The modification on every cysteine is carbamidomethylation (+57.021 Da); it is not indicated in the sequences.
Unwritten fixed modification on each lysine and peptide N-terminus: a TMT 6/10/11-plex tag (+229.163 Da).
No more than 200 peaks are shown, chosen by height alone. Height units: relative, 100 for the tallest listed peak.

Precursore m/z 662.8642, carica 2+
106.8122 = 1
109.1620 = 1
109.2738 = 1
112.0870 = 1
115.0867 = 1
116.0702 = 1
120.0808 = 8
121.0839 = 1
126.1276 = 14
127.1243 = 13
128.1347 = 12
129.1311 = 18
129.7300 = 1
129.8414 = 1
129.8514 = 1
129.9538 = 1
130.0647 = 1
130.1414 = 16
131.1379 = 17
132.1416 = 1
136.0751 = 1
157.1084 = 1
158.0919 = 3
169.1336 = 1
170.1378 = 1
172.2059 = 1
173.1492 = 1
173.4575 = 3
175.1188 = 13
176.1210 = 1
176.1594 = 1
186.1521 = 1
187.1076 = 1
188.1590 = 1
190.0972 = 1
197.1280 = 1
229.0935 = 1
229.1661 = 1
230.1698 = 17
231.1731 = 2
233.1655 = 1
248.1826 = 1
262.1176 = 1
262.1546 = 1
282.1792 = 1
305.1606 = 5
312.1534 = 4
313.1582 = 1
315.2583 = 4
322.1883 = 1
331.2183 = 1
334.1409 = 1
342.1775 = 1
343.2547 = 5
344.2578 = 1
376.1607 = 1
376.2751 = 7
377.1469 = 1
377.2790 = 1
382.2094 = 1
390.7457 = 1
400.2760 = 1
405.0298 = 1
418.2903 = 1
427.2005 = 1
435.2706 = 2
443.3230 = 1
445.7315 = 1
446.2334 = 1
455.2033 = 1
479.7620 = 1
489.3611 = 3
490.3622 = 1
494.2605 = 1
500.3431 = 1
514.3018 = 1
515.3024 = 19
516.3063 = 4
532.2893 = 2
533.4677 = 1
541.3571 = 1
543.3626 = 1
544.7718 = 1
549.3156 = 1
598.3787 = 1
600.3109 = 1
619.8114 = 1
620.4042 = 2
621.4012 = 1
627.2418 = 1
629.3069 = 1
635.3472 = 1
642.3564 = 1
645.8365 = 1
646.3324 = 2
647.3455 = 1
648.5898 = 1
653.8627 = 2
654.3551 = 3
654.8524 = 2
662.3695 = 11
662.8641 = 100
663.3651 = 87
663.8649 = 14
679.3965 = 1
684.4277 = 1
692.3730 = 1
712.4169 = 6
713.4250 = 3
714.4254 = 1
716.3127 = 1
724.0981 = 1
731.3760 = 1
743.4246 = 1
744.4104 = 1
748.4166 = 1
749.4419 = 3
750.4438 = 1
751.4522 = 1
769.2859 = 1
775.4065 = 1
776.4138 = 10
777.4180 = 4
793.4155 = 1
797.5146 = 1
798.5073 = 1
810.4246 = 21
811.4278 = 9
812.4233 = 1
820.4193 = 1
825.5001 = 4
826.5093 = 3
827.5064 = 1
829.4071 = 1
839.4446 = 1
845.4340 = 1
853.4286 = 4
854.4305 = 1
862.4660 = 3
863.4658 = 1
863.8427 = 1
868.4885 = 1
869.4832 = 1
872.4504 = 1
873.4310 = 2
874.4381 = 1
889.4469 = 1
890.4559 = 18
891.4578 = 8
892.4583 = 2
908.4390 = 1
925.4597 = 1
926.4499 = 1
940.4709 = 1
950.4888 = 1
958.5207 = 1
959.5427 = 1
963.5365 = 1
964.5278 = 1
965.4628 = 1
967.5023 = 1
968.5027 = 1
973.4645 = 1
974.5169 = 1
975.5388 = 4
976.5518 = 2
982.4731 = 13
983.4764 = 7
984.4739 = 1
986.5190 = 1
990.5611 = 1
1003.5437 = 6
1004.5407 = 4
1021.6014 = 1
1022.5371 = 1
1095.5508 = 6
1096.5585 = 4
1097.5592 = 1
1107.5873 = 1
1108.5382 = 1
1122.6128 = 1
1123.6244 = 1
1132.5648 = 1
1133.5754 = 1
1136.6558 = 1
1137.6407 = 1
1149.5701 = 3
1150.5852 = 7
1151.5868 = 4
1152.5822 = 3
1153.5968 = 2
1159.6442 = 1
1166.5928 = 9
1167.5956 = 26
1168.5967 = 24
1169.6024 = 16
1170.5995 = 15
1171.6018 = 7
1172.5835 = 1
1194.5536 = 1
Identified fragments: 175.12 -> y1 +R, 322.19 -> y2 +F, 435.27 -> y3 +L, 549.32 -> y4 +N, 810.42 -> y6 +FN, 925.46 -> y7 +D, 982.47 -> y8 +G, 343.25 -> b1 +L, 400.28 -> b2 +G, 515.30 -> b3 +D, 776.41 -> b5 +FN, 890.46 -> b6 +N, 1003.54 -> b7 +L, 157.11 -> y1-18, 158.09 -> y1-17, 305.16 -> y2-17, 532.29 -> y4-17, 646.33 -> y5-17, 872.45 -> b6-18, 873.43 -> b6-17, 986.52 -> b7-17, 1133.58 -> b8-17, 315.26 -> a1, 748.42 -> a5, 862.47 -> a6, 653.86 -> precursor-18(2+), 654.36 -> precursor-17(2+), 662.86 -> precursor(2+), 229.09 -> internal NN, 262.12 -> internal FN, 342.18 -> internal NNL, 376.16 -> internal FNN, 377.15 -> internal DFN, 112.09 -> Imm-R-17, 120.08 -> Imm-F, 230.17 -> intact tag, 126.13 -> reporter ion, 127.12 -> reporter ion, 128.13 -> reporter ion, 129.13 -> reporter ion, 130.14 -> reporter ion, 131.14 -> reporter ion, 121.08 -> Imm-F 13C, 132.14 -> reporter ion 13C, 176.12 -> y1 13C, 231.17 -> intact tag 13C, 344.26 -> b1 13C, 516.31 -> b3 13C, 654.85 -> precursor-17(2+) 13C, 663.37 -> precursor(2+) 13C, 663.86 -> precursor(2+) 13C2, 777.42 -> b5 13C, 811.43 -> y6 13C, 863.47 -> a6 13C, 874.44 -> b6-17 13C, 891.46 -> b6 13C, 892.46 -> b6 13C2, 983.48 -> y8 13C, 984.47 -> y8 13C2, 1004.54 -> b7 13C
Peptide: LGDFNNLFR
Posterior probability: 99%
Elemental formula: C58[13C]4H94N15[15N]O16 | Intensity explained: 66% | Stretches of unproven order: F4-N5
Probably co-isolated: TPIGNLPVDVEMIK (3+), giving 376.28 -> y1, 489.36 -> y2, 541.36 -> b3, 598.38 -> b4, 620.40 -> y3, 712.42 -> b5, 749.44 -> y4, 825.50 -> b6, 963.54 -> y6, 1136.66 -> b9

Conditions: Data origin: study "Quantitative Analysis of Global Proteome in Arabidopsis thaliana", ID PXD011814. The specimen is from Arabidopsis thaliana. Digestion: trypsin. Mass spectrometer: Q Exactive. Fragmentation method: HCD.